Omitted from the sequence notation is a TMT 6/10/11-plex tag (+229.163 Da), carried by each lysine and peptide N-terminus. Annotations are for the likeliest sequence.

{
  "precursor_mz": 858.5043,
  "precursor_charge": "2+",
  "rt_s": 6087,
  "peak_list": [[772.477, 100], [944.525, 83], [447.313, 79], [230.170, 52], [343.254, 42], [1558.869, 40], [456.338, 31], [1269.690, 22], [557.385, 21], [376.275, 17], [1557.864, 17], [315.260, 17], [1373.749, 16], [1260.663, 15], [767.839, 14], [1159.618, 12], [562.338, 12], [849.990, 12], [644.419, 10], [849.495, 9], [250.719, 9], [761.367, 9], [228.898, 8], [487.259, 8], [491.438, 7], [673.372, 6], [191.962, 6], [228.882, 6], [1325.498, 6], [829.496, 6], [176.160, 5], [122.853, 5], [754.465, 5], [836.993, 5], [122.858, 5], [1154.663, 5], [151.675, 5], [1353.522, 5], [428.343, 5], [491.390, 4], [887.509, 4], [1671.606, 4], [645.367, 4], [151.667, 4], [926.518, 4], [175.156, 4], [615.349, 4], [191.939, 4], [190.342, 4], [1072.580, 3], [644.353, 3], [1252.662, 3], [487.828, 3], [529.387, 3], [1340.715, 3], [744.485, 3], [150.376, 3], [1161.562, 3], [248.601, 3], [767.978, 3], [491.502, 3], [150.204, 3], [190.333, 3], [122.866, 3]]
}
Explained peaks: 230.170 -> tag ion, 315.260 -> a1, 343.254 -> b1, 376.275 -> y1, 428.343 -> a2, 447.313 -> y2, 456.338 -> b2, 529.387 -> a3, 557.385 -> b3, 562.338 -> y3, 644.419 -> b4, 744.485 -> a5, 754.465 -> b5-H2O, 772.477 -> b5, 829.496 -> b6, 849.495 -> prec-H2O²⁺, 849.990 -> prec-NH3²⁺, 887.509 -> y6, 926.518 -> b7-H2O, 944.525 -> b7, 1072.580 -> y8, 1154.663 -> b9, 1159.618 -> y9, 1252.662 -> b10-NH3, 1260.663 -> y10, 1269.690 -> b10, 1340.715 -> b11, 1373.749 -> y11
Peptide: ILTSQGDPIDAK, 99%
Elemental formula: C70[13C]8H132N16[15N]2O24 | Calculated monoisotopic mass: 1714.9871 Da | Bond coverage: 10 of 11 | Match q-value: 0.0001 | Protein match: Methionine aminopeptidase (map, A0A179XRR0) | Position in protein: 250-261 | Observed mass: 1714.994 Da

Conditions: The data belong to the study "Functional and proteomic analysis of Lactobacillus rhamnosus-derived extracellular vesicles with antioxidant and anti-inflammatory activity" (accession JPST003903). Sampled organism(s): Lacticaseibacillus rhamnosus. Sample conditions: strain: BS-Pro-8 (KCTC 15876BP); material: bacterial vesicles (extracellular vesicles and cell-derived vesicles, pooled); method: TMT 6-plex, nano-LC C18, Orbitrap Exploris 480; tmt channels: extracellular vesicles and cell-derived vesicles. The protease here was trypsin. MS/MS fragmentation: HCD.